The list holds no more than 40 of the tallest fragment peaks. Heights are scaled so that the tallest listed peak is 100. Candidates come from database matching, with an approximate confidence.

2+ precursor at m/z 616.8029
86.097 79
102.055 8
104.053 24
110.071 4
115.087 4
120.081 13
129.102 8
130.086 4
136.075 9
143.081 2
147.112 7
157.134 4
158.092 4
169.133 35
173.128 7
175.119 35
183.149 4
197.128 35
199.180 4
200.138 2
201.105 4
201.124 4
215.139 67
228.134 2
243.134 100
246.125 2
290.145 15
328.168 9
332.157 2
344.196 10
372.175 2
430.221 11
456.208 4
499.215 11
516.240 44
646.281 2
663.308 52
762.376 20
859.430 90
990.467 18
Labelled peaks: y1 at 175.119, y2 at 290.145, y4 at 516.240, y5 at 663.308, y5^2 at 332.157, y6 at 762.376, y7 at 859.430, y7^2 at 430.221, y8 at 990.467, b2 at 243.134, y1-NH3 at 158.092, y4-NH3 at 499.215, y5-NH3 at 646.281, a2 at 215.139, int PV-CO at 169.133, int PV at 197.128, int MPV at 328.168, int PVF at 344.196, imm(L/I) at 86.097, imm(E) at 102.055, imm(M) at 104.053, imm(F) at 120.081
ID: LEMPVFPEDR
P(correct): 99%
PTMs: none
Calculated monoisotopic mass: 1231.5907 Da
Intensity explained: 90%
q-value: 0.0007
Observed mass: 1231.591 Da
Residues the ladder does not order: L1-E2, P7-E8

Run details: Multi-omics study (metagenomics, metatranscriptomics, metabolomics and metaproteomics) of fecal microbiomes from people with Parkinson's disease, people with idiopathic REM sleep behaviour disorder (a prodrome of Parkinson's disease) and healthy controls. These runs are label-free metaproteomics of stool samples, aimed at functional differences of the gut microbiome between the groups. The sample: organism: human gut metagenome; material: feces. The proteins underwent trypsin digestion. The spectra were recorded on Q Exactive HF.